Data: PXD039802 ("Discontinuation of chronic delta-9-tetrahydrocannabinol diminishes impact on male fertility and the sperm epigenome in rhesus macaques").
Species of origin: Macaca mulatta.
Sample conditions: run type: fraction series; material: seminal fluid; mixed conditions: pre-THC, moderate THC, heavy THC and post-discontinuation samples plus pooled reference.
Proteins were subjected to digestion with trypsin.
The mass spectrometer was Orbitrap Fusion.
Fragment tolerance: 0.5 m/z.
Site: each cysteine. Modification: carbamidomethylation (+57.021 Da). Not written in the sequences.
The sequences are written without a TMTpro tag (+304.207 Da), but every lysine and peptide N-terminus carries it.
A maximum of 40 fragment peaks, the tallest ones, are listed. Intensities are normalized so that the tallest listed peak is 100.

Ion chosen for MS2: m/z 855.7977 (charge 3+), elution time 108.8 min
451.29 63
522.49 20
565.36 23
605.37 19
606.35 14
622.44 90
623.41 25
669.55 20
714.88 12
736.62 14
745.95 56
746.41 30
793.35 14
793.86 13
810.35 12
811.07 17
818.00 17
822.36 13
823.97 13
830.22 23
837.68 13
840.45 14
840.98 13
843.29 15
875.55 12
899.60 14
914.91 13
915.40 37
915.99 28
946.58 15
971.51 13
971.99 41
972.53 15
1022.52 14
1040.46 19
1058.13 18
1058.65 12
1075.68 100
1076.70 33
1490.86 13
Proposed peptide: SLVASLAEPDFVM(ox)TDFAK
Conf.: 0.90
Mods: oxidation on M13 | Monoisotopic mass: 2564.3693 Da | Precursor error: +0.8 ppm | Cleavages seen: 7 of 17 | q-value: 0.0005 | Order not shown by the fragments: S1-L6, P9-M13, T14-D15
Assignments: y(1) at 451.29 | y(2) at 522.49 | y(3) at 669.55 | y(10) at 1490.86 | y(10)²⁺ at 745.95 | y(11)²⁺ at 810.35 | b(6) at 875.55 | b(7) at 946.58 | b(8) at 1075.68 | b(13)²⁺ at 840.98 | b(17)²⁺ at 1058.13 | y(15)-H2O²⁺ at 972.53 | b(8)+i at 1076.70